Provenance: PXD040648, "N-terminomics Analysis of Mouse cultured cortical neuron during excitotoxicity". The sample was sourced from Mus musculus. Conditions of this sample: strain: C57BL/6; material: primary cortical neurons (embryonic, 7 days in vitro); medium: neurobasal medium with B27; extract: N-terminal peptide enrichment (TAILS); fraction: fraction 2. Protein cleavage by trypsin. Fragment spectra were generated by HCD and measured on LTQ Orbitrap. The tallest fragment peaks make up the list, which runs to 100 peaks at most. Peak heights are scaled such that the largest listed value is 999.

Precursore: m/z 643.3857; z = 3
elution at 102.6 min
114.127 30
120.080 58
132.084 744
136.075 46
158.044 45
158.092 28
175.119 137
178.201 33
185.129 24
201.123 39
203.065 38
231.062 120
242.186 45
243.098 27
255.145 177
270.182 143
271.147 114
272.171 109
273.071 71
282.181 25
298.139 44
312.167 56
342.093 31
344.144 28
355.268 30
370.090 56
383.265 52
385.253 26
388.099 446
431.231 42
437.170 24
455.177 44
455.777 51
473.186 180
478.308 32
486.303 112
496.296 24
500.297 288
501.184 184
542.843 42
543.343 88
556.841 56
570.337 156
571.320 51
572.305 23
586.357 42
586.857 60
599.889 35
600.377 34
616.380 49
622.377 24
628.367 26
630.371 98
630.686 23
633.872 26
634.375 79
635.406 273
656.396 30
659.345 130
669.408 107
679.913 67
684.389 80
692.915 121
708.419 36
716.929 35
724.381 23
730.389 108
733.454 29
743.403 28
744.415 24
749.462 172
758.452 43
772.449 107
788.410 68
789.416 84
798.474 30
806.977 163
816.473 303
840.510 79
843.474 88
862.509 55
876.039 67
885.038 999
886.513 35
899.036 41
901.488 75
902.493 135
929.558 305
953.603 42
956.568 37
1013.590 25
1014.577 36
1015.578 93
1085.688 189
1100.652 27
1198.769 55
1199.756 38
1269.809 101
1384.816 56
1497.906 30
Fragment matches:
- 120.080: immonium F
- 132.084: a1
- 158.092: y1-NH3
- 175.119: y1
- 185.129: int. AI
- 255.145: y2-NH3
- 272.171: y2
- 344.144: int. DLD
- 385.253: y3
- 431.231: b3
- 496.296: y4-NH3
- 500.297: b8++
- 543.343: y9++
- 556.841: b9++
- 570.337: y5
- 599.889: y10++
- 630.371: b10++
- 635.406: y11++
- 659.345: b5
- 669.408: y6
- 679.913: b11++
- 692.915: y12++
- 708.419: b12++
- 730.389: b6
- 749.462: y13++
- 772.449: b13++
- 798.474: y14-NH3++
- 806.977: y14++
- 816.473: y7
- 843.474: b7
- 876.039: y15-H2O++
- 885.038: y15++
- 929.558: y8
- 1085.688: y9
- 1198.769: y10
- 1269.809: y11
- 1384.816: y12
- 1497.906: y13
Shortlist:
- [+28.0313]-MK[+28.0313]DLDAIK[+28.0313]LFVGQIPR (0.90)
Modified residues: dimethylation on the N-terminus, dimethylation on K2 and dimethylation on K8; Elemental formula: C90H154N22O22S; Bonds covered: 15 of 15; Taxon: Mus musculus; Residues the ladder does not order: none